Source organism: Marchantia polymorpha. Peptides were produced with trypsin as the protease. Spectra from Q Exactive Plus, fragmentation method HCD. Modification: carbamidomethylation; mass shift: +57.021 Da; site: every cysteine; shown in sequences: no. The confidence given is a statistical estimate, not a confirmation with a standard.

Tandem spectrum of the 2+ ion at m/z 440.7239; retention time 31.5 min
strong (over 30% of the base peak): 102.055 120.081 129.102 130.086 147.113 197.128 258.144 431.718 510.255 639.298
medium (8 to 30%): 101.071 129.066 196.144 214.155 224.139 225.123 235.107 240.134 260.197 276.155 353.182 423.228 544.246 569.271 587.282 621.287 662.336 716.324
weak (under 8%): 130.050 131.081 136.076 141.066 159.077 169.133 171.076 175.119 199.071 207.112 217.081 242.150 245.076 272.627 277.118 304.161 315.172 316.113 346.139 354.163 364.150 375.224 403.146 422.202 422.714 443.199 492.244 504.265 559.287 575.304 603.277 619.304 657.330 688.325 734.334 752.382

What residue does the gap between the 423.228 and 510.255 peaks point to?
For a gap of 87.027, the match is serine (S), with residue mass 87.032.

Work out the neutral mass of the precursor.
The value is 879.433 Da, the product of (m/z − 1.00728) and 2.

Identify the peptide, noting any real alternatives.
#1 QLESFEK, probability 99%

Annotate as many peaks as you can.
* 147.113 = y1
* 276.155 = y2
* 423.228 = y3
* 510.255 = y4
* 639.298 = y5
* 752.382 = y6
* 242.150 = b2
* 734.334 = b6
* 129.102 = y1-H2O
* 130.086 = y1-NH3
* 258.144 = y2-H2O
* 492.244 = y4-H2O
* 621.287 = y5-H2O
* 224.139 = b2-H2O
* 225.123 = b2-NH3
* 353.182 = b3-H2O
* 354.163 = b3-NH3
* 587.282 = b5-H2O
* 716.324 = b6-H2O
* 101.071 = a1
* 214.155 = a2
* 431.718 = precursor-H2O^2
* 199.071 = internal-ES-H2O
* 207.112 = internal-SF-CO
* 217.081 = internal-ES
* 235.107 = internal-SF
* 277.118 = internal-FE
* 346.139 = internal-ESF-H2O
* 364.150 = internal-ESF
* 102.055 = E immonium
* 120.081 = F immonium